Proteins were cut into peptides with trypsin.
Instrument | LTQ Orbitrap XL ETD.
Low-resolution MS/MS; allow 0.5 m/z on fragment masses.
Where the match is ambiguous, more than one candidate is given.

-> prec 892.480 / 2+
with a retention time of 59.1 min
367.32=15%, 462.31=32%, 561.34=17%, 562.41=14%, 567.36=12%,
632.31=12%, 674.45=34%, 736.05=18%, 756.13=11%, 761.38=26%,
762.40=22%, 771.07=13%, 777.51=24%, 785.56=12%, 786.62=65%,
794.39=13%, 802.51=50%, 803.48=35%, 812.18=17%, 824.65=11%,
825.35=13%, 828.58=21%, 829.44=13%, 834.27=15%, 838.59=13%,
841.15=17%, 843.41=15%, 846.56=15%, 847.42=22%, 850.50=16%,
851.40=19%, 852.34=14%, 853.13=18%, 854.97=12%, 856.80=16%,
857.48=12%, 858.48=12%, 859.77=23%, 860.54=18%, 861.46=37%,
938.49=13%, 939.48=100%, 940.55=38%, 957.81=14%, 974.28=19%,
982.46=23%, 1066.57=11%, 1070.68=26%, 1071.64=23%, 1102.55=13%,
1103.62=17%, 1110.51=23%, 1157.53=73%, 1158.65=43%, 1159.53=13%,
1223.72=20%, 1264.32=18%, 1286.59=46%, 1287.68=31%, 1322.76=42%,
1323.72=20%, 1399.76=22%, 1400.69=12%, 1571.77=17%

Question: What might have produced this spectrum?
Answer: LVTALESMHQLVTWR
Assignment confidence: 99%
Next best: n/a

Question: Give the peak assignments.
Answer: {"462.31": "y3", "561.34": "y4", "674.45": "y5", "802.51": "y6", "939.48": "y7", "1070.68": "y8", "1157.53": "y9", "1286.59": "y10", "1399.76": "y11", "736.05": "y12 2+", "1571.77": "y13", "786.62": "y13 2+", "982.46": "b9", "1110.51": "b10", "1223.72": "b11", "1322.76": "b12", "785.56": "y6-NH3", "367.32": "b4-H2O", "940.55": "y7 iso1", "1158.65": "y9 iso1", "1287.68": "y10 iso1", "1323.72": "b12 iso1", "1400.69": "y11 iso1"}

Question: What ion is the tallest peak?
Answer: The signal at m/z 939.48 is annotated y7: the last 7 residues (HQLVTWR), charge 1+.